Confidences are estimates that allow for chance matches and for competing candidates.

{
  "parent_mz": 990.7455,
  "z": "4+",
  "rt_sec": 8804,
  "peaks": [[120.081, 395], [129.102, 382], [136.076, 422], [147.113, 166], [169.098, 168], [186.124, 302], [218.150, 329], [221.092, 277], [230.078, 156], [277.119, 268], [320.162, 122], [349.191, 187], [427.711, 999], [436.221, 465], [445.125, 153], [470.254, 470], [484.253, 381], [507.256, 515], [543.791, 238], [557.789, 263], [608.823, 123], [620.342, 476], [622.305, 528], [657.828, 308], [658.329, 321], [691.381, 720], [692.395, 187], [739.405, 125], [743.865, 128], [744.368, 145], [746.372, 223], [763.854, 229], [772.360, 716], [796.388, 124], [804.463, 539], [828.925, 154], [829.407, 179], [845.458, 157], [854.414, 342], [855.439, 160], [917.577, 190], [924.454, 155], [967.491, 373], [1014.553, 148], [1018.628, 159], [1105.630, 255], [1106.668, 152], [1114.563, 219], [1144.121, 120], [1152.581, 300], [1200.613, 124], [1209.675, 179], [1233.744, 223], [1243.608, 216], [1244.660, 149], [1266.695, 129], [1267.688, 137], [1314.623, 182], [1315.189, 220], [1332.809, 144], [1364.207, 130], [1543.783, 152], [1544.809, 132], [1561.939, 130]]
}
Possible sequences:
  YGVK(+57.02)PHDIFEANDLFENTNHTQVQSTLLALASMAK, 40%
  YGVKPH(+57.02)DIFEANDLFENTNHTQVQSTLLALASMAK, 25%
The doubt is over which residue is modified.
Peak assignments, assuming the first:
  147.113 y1
  218.150 y2
  349.191 y3
  436.221 y4
  507.256 y5
  620.342 y6
  691.381 y7
  804.463 y8
  1105.630 y11
  1152.581 y21²⁺
  221.092 b2
  320.162 b3
  854.414 b7
  427.711 b7²⁺
  967.491 b8
  484.253 b8²⁺
  1114.563 b9
  557.789 b9²⁺
  1243.608 b10
  622.305 b10²⁺
  657.828 b11²⁺
  772.360 b13²⁺
  129.102 y1-H2O
  608.823 y12-NH3²⁺
  1544.809 y15-NH3
  1200.613 y22-NH3²⁺
  763.854 b13-NH3²⁺
  230.078 int(ND)
  277.119 int(FE)
  120.081 immonium F
  136.076 immonium Y
  658.329 b11²⁺ iso1

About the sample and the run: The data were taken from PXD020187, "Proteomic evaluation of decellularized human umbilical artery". Sample origin: Homo sapiens. Conditions of this sample: material: umbilical artery; treatment: native (not decellularized). The digestion used trypsin. Instrument: LTQ (fragmentation by HCD).